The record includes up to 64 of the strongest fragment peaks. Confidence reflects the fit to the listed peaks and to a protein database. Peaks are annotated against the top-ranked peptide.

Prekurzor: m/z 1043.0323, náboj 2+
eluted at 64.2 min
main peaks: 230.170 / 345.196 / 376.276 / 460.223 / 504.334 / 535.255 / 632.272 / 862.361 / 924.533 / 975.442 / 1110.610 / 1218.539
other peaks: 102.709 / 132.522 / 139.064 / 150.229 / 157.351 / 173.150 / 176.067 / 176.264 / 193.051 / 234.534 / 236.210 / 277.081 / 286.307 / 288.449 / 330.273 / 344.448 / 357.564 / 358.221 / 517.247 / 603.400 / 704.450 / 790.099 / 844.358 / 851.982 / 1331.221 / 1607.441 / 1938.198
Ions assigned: 376.276: y1 +K(tmt), 504.334: y2 +Q, 603.400: y3 +V, 704.450: y4 +T, 924.533: y6 +GY, 1110.610: y7 +W, 345.196: b1 +(tmt)-D, 460.223: b2 +D, 517.247: b3 +G, 632.272: b4 +N(deam), 862.361: b6 +TE, 975.442: b7 +I, 1218.539: b9 +WG, 844.358: b6-H2O, 230.170: tag ion
Peptide matches:
1) (tmt)-DDGN(deam)TEIWGYTVQK(tmt) (99%)
Chemical formula: C87[13C]8H143N19[15N]2O31; Calculated monoisotopic mass: 2084.0468 Da; Precursor error: +1.6 ppm; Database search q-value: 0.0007; Species: Oryctolagus cuniculus; Neutral mass: 2084.050 Da; Order not fixed by the main ion series: T5-E6

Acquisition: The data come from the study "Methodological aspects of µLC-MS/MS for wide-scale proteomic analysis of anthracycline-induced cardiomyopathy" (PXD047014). The material is from Oryctolagus cuniculus. Experimental condition: strain: New Zealand White; material: left ventricular myocardium; tmt channels: daunorubicin-treated and saline control, 3 animals each. Digest: trypsin. Data were collected with HCD fragmentation on Q Exactive.